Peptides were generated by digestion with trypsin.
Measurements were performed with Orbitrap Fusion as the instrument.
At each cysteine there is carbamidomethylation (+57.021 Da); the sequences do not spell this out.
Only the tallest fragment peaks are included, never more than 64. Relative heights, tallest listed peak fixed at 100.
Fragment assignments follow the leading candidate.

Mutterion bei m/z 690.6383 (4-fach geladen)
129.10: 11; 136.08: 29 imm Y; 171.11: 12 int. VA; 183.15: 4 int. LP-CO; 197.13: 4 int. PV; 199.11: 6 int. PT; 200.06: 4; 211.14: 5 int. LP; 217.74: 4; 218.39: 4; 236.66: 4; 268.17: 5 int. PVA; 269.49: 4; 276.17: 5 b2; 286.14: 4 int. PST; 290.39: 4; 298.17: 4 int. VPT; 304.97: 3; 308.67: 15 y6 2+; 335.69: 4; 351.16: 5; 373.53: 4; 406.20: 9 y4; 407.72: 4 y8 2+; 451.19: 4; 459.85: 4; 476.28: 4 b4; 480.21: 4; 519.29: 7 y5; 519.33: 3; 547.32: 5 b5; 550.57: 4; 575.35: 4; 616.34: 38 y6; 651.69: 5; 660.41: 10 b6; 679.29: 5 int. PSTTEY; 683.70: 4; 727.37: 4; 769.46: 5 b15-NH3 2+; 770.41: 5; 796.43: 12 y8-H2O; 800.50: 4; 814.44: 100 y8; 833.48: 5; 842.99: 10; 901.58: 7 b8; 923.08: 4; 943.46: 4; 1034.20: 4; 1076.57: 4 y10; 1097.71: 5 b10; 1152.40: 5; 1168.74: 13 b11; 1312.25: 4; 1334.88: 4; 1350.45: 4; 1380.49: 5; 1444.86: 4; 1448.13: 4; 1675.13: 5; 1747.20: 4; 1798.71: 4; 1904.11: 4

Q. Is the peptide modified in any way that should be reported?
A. No, nothing to report.

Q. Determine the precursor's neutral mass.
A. From (m/z − 1.00728) × 4 we get 2758.524 Da.

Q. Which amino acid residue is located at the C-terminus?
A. The residue is arginine (R).

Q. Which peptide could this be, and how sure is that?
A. FKTVALKLPVAPSTTEYVPTPISGSR
Assignment confidence: high
Could also be: none found

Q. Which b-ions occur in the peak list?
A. b2, b4, b5, b6, b8, b10 and b11.

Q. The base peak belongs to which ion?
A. The peak at m/z 814.44 is the ion y8, which here means the last 8 residues (PTPISGSR), charge 1+.

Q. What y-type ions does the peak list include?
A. y4, y5, y6, y8 and y10.

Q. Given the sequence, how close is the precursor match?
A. Calculation gives m/z 690.6390, hence an error of -1.0 ppm.